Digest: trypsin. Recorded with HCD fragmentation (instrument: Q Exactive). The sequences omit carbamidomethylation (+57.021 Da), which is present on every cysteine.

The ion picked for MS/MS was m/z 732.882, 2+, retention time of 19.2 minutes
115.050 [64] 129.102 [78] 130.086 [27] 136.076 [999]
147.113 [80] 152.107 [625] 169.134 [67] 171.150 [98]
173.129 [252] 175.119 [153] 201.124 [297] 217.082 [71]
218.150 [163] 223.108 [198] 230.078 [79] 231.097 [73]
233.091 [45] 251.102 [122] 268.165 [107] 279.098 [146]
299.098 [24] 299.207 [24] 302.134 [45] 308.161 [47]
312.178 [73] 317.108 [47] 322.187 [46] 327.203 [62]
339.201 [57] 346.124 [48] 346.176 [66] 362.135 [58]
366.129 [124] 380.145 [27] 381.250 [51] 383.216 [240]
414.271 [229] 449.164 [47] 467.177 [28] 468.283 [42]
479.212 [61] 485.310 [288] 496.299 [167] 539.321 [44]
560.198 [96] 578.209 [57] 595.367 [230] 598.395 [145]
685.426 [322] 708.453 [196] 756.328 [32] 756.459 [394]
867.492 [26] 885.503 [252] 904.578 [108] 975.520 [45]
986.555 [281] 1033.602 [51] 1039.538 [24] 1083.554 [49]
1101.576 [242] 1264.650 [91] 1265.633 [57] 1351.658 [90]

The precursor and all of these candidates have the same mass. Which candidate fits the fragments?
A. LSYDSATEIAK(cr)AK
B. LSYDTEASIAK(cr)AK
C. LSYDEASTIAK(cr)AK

Choice B, LSYDTEASIAK(cr)AK. b and y ions matched: 11 for A, 14 for B and 11 for C.

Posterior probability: 0.99
Matched peaks:
147.113 → y1+
218.150 → y2+
414.271 → y3+
485.310 → y4+
598.395 → y5+
685.426 → y6+
756.459 → y7+
885.503 → y8+
986.555 → y9+
1101.576 → y10+
1264.650 → y11+
1351.658 → y12+
201.124 → b2+
479.212 → b4+
129.102 → y1-H2O+
130.086 → y1-NH3+
468.283 → y4-NH3+
867.492 → y8-H2O+
1083.554 → y10-H2O+
346.176 → b3-H2O+
173.129 → a2+
217.082 → int. DT
223.108 → int. SY-CO
231.097 → int. TE
233.091 → int. SY-H2O
251.102 → int. SY
268.165 → int. AK(cr)
279.098 → int. YD
302.134 → int. TEA
339.201 → int. AK(cr)A
346.124 → int. DTE
362.135 → int. YDT-H2O
366.129 → int. SYD
380.145 → int. YDT
381.250 → int. IAK(cr)
467.177 → int. SYDT
136.076 → imm(Y)